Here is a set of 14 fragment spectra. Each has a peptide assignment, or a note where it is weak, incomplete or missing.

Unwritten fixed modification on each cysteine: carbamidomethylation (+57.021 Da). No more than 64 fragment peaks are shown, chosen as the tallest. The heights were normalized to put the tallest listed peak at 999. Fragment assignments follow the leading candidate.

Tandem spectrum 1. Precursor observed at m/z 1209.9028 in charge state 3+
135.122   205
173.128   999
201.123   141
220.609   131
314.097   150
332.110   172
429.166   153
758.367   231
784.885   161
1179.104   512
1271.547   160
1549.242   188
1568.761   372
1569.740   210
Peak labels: [(758.367, "y(6)"), (1568.761, "y(14)"), (784.885, "y(14) 2+"), (1179.104, "y(21) 2+"), (201.123, "b(2) +SI"), (135.122, "y(1)-H2O"), (173.128, "a(2)"), (314.097, "int DDT-H2O"), (332.110, "int DDT"), (429.166, "int PESD")]
Best match: SIDDTSNFDEFPESDILK[+6.0201]PTVTTSSHPETDYK[+6.0201] 60%

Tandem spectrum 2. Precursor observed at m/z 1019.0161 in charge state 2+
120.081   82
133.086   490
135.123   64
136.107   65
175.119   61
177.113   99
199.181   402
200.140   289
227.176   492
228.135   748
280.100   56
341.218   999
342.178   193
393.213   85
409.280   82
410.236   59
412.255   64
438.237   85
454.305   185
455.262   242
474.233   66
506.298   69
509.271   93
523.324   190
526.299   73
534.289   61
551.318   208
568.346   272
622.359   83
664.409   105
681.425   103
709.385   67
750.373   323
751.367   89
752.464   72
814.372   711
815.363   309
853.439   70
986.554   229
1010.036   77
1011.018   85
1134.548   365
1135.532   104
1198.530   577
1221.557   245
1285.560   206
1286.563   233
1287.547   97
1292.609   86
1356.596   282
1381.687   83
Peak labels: [(474.233, "y(4)"), (814.372, "y(7) +PEN"), (1198.530, "y(11)"), (1285.560, "y(12) +S"), (1356.596, "y(13) +A"), (227.176, "b(2) +II"), (341.218, "b(3) +N"), (454.305, "b(4) +L"), (568.346, "b(5) +N"), (681.425, "b(6) +L"), (752.464, "b(7) +A"), (135.123, "y(1)-H2O"), (136.107, "y(1)-NH3"), (410.236, "y(4)-CH4SO"), (750.373, "y(7)-CH4SO"), (1292.609, "y(13)-CH4SO"), (551.318, "b(5)-NH3"), (664.409, "b(6)-NH3"), (199.181, "a(2)"), (200.140, "int IN-CO"), (228.135, "int IN"), (342.178, "int NLN"), (412.255, "int LNLA"), (455.262, "int INLN"), (1286.563, "y(12) M+1")]
Best match: IINLNLASPASEPENSSM[+15.9949]K[+6.0201] 99%

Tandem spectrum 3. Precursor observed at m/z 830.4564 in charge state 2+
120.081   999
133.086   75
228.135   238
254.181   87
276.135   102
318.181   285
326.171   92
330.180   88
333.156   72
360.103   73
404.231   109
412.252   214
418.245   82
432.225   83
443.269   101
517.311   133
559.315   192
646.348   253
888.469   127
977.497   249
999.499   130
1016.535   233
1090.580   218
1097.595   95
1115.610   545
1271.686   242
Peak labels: [(254.181, "y(2) +TK[+6.0201]"), (412.252, "y(4) +GT"), (559.315, "y(5) +F"), (646.348, "y(6) +S"), (888.469, "y(8) +EI"), (1016.535, "y(9) +Q"), (1115.610, "y(10) +V"), (1271.686, "y(12) +GV"), (318.181, "b(3) +LGF"), (999.499, "y(9)-NH3"), (1097.595, "y(10)-H2O"), (228.135, "int VQ"), (276.135, "int GFA"), (333.156, "int GFAG"), (120.081, "imm(F)")]
Best match: LGFAGVVQEISFGTTK[+6.0201] 99%

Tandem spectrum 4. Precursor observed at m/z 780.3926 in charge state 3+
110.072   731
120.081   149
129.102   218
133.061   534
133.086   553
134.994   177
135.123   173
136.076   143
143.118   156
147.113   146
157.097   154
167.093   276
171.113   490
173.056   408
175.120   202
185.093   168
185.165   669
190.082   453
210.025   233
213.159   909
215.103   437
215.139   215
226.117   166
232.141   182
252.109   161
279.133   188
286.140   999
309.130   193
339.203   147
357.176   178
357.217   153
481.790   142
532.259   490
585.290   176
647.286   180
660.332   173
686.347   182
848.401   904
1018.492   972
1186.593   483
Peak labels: [(133.061, "y(1) +N"), (190.082, "y(2) +G"), (848.401, "y(9)"), (1186.593, "y(13)"), (215.103, "b(2) +VD"), (286.140, "b(3) +A"), (173.056, "y(2)-NH3"), (585.290, "y(13)-NH3 2+"), (143.118, "int AV-CO"), (157.097, "int SP-CO"), (171.113, "int AV"), (185.093, "int SP"), (226.117, "int PQ"), (339.203, "int PAGI"), (357.176, "int DAVA"), (110.072, "imm(H)")]
Best match: VDAVADLSPTPSPAGIPHGPQAAGN 90%

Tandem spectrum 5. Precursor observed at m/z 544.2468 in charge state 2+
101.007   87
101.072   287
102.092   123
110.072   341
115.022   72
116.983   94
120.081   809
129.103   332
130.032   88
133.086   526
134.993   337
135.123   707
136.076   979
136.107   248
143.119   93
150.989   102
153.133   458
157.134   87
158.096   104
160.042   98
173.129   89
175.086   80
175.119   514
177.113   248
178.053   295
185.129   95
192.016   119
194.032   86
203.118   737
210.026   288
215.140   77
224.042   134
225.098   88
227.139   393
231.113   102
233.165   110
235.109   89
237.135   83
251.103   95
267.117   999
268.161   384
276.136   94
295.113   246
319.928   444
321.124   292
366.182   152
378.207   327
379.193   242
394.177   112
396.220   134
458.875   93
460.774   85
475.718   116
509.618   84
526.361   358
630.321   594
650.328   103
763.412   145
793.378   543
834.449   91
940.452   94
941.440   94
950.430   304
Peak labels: [(153.133, "y(1) +K[+6.0201]"), (268.161, "y(2) +D"), (396.220, "y(3) +Q"), (630.321, "y(5) +SF"), (793.378, "y(6) +Y"), (940.452, "y(7) +F"), (295.113, "b(2) +M[+15.9949]F"), (135.123, "y(1)-H2O"), (136.107, "y(1)-NH3"), (378.207, "y(3)-H2O"), (379.193, "y(3)-NH3"), (231.113, "b(2)-CH4SO"), (394.177, "b(3)-CH4SO"), (267.117, "a(2)"), (101.072, "imm(Q)"), (120.081, "imm(F)"), (136.076, "imm(Y)")]
Best match: M[+15.9949]FYSFQDK[+6.0201] 99%

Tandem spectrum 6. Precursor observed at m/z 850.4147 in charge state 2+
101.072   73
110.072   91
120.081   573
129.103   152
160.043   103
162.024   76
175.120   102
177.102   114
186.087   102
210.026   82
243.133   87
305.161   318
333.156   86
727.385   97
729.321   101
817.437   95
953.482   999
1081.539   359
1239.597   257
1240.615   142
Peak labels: [(727.385, "y(7)"), (953.482, "y(9) +PE"), (1081.539, "y(11) +GA"), (1239.597, "y(13) +GT"), (186.087, "b(3) +AGG"), (333.156, "b(4) +F"), (729.321, "b(9)-H2O"), (101.072, "a(2)"), (305.161, "a(4)"), (120.081, "imm(F)")]
Best match: AGGFQGTGAPESGSETLK[+6.0201] 90%

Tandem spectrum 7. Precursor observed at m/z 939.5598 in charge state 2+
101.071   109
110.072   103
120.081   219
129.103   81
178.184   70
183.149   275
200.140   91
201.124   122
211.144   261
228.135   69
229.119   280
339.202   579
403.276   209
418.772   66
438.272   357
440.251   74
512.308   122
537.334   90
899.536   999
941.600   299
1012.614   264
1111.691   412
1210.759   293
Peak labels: [(403.276, "y(3) +HLK[+6.0201]"), (899.536, "y(8)"), (1012.614, "y(9) +L"), (1111.691, "y(10) +V"), (1210.759, "y(11) +V"), (229.119, "b(2) +DI"), (201.124, "a(2)"), (183.149, "int PL-CO"), (200.140, "int QV-CO"), (211.144, "int PL"), (228.135, "int QV"), (339.202, "int PLQ"), (438.272, "int PLQV"), (440.251, "int TPLQ"), (101.071, "imm(Q)"), (110.072, "imm(H)")]
Best match: DITPLQVVLPNTALHLK[+6.0201] 90%

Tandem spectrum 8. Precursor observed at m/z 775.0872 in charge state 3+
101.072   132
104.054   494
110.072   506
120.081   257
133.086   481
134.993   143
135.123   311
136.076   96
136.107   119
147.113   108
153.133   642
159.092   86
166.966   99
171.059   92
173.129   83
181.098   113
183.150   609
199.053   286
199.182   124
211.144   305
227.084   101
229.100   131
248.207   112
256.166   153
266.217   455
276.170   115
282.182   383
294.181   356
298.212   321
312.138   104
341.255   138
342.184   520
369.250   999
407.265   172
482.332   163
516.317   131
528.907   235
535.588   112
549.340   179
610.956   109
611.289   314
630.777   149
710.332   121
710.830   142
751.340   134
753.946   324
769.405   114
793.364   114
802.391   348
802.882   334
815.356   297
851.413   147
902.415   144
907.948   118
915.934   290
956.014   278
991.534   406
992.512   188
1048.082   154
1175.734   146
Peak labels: [(153.133, "y(1) +K[+6.0201]"), (266.217, "y(2) +I"), (1175.734, "y(10)"), (753.946, "y(13) 2+ +HGH"), (956.014, "y(17) 2+"), (991.534, "y(18) 2+ +A"), (1048.082, "y(19) 2+ +L"), (229.100, "b(2) +MP"), (342.184, "b(3) +L"), (802.882, "b(15) 2+"), (135.123, "y(1)-H2O"), (136.107, "y(1)-NH3"), (248.207, "y(2)-H2O"), (769.405, "precursor-NH3 3+"), (282.182, "int PLA"), (101.072, "imm(Q)"), (104.054, "imm(M)"), (110.072, "imm(H)")]
Best match: MPLATSTDHGHNLQTVQLLIK[+6.0201] 90%

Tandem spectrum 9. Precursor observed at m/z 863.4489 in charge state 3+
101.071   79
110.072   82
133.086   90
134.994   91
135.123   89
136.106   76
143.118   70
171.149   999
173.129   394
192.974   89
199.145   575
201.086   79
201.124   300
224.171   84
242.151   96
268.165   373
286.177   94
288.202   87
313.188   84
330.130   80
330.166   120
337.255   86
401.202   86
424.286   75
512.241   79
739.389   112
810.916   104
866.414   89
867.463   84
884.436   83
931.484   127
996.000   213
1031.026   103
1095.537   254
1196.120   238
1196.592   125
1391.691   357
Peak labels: [(224.171, "y(2) +AK[+6.0201]"), (337.255, "y(3) +L"), (424.286, "y(4) +S"), (739.389, "y(7) +DEA"), (1031.026, "y(19) 2+"), (1095.537, "y(20) 2+ +E"), (199.145, "b(2) +VV"), (286.177, "b(3) +S"), (135.123, "y(1)-H2O"), (136.106, "y(1)-NH3"), (268.165, "b(3)-H2O"), (171.149, "a(2)"), (173.129, "int SL-CO"), (201.086, "int EA"), (201.124, "int SL"), (242.151, "int LQ"), (330.130, "int EAE"), (330.166, "int SLE"), (401.202, "int SLEA"), (101.071, "imm(Q)")]
Best match: VVSLEAELQDISSQESK[+6.0201]DEASLAK[+6.0201] 90%

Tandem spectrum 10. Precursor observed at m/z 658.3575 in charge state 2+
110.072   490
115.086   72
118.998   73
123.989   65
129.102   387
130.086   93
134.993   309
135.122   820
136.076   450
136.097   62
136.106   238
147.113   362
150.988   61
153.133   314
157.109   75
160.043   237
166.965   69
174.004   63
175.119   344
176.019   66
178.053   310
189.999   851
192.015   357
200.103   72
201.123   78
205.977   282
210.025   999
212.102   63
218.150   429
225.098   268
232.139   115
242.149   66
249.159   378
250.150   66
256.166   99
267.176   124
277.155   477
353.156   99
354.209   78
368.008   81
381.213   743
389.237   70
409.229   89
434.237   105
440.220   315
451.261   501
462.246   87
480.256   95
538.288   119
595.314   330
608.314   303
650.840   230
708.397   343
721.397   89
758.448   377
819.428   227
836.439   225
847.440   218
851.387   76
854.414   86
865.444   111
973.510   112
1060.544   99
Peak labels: [(153.133, "y(1) +K[+6.0201]"), (267.176, "y(2) +N"), (354.209, "y(3) +S"), (451.261, "y(4) +P"), (538.288, "y(5) +S"), (595.314, "y(6) +G"), (708.397, "y(7) +L"), (973.510, "y(9) +HQ"), (1060.544, "y(10) +S"), (256.166, "b(3) +AAL"), (480.256, "b(5) +SH"), (608.314, "b(6) +Q"), (721.397, "b(7) +L"), (865.444, "b(9) +GS"), (135.122, "y(1)-H2O"), (136.106, "y(1)-NH3"), (250.150, "y(2)-NH3"), (434.237, "y(4)-NH3"), (819.428, "y(8)-NH3"), (462.246, "b(5)-H2O"), (847.440, "b(9)-H2O"), (115.086, "a(2)"), (353.156, "int SHQ"), (110.072, "imm(H)")]
Best match: AALSHQLGSPSNK[+6.0201] 99%

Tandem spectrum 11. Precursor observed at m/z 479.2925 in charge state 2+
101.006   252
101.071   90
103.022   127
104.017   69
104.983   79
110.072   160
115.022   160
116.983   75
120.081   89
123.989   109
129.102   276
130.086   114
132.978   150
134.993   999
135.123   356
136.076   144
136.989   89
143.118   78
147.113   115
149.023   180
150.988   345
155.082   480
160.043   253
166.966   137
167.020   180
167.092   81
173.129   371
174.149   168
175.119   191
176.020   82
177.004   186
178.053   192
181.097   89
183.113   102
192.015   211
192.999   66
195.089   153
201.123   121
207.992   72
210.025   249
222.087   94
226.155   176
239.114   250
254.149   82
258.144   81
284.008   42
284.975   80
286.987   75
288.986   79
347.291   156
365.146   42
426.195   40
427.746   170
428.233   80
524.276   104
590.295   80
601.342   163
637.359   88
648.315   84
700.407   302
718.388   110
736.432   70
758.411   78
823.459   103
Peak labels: [(524.276, "y(5)"), (637.359, "y(6) +L"), (736.432, "y(7) +V"), (823.459, "y(8) +S"), (135.123, "y(1)-H2O"), (101.071, "imm(Q)")]
Best match: K[+6.0201]SVLADQGK[+6.0201] 65%

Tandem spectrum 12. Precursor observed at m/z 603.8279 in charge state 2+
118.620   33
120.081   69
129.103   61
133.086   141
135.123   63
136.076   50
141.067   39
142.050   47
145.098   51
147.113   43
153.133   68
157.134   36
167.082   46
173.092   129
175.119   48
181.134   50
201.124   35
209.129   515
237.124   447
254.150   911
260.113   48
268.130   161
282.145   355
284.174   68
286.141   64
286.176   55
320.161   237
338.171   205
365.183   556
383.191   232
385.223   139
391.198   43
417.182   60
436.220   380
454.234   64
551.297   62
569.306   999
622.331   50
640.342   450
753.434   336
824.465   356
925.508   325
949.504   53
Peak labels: [(153.133, "y(1) +K[+6.0201]"), (640.342, "y(5)"), (753.434, "y(6) +I"), (824.465, "y(7) +A"), (383.191, "b(4)"), (454.234, "b(5) +A"), (135.123, "y(1)-H2O"), (622.331, "y(5)-H2O"), (365.183, "b(4)-H2O"), (436.220, "b(5)-H2O"), (201.124, "a(2)")]
Best match: LDPGAIMEQVK[+6.0201] 45%

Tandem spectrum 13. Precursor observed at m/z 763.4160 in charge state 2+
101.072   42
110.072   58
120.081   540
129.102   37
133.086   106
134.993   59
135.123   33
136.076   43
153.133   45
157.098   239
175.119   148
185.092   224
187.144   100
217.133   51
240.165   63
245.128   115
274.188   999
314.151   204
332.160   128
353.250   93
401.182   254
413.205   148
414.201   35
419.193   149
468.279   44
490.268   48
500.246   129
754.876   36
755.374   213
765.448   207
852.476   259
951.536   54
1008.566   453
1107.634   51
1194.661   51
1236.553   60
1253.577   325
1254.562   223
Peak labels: [(153.133, "y(1) +K[+6.0201]"), (240.165, "y(2) +S"), (353.250, "y(3) +L"), (468.279, "y(4) +D"), (765.448, "y(7) +PSL"), (852.476, "y(8) +S"), (951.536, "y(9) +V"), (1008.566, "y(10) +G"), (1107.634, "y(11) +V"), (1194.661, "y(12) +S"), (185.092, "b(2) +SP"), (332.160, "b(3) +F"), (419.193, "b(4) +S"), (135.123, "y(1)-H2O"), (314.151, "b(3)-H2O"), (401.182, "b(4)-H2O"), (500.246, "b(5)-H2O"), (157.098, "a(2)"), (217.133, "int PF-CO"), (245.128, "int PF"), (413.205, "int PSLD"), (120.081, "imm(F)")]
Best match: SPFSVGVSPSLDLSK[+6.0201] 99%

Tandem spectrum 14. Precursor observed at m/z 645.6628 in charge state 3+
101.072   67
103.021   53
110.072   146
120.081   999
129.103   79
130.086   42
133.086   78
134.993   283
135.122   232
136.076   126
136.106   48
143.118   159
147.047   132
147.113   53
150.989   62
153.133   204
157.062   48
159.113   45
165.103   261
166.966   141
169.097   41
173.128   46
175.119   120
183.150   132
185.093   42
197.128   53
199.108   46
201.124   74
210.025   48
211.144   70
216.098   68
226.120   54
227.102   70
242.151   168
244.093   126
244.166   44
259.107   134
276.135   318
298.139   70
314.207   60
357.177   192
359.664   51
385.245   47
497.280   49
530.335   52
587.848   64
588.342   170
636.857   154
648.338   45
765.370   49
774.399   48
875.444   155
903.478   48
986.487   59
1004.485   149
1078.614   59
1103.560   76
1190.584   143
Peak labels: [(153.133, "y(1) +K[+6.0201]"), (530.335, "y(4) +NK[+6.0201]E"), (774.399, "y(6) +ED"), (875.444, "y(7) +T"), (1004.485, "y(8) +E"), (1103.560, "y(9) +V"), (1190.584, "y(10) +S"), (276.135, "b(2) +FQ"), (135.122, "y(1)-H2O"), (136.106, "y(1)-NH3"), (986.487, "y(8)-H2O"), (765.370, "y(13)-NH3 2+"), (259.107, "b(2)-NH3"), (357.177, "int IQD"), (101.072, "imm(Q)"), (120.081, "imm(F)")]
Best match: FQIQDISVETEDNK[+6.0201]EK[+6.0201] 99%

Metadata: The sample under study is from Mus musculus. The study asks whether TET1 has catalytic activity-independent functions at bivalent genes in mouse embryonic stem cells by mapping its protein interactome. FLAG-tagged TET1 immunoprecipitates were compared with empty-vector immunoprecipitates by SILAC, in two label-swapped biological replicates. FLAG immunoprecipitation, SDS elution, SDS-PAGE with 5-7 gel slices per lane, trypsin digestion; nano reverse-phase C18 LC, LTQ-Orbitrap Velos with CID; SILAC light versus heavy (Lys6 or Lys8/Arg10) label swap. Sample conditions: material: embryonic stem cells; silac mix: Tet1 FLAG IP (light) vs empty vector IP (heavy). The protease here was trypsin. Instrument: LTQ Orbitrap Velos (fragmentation by HCD).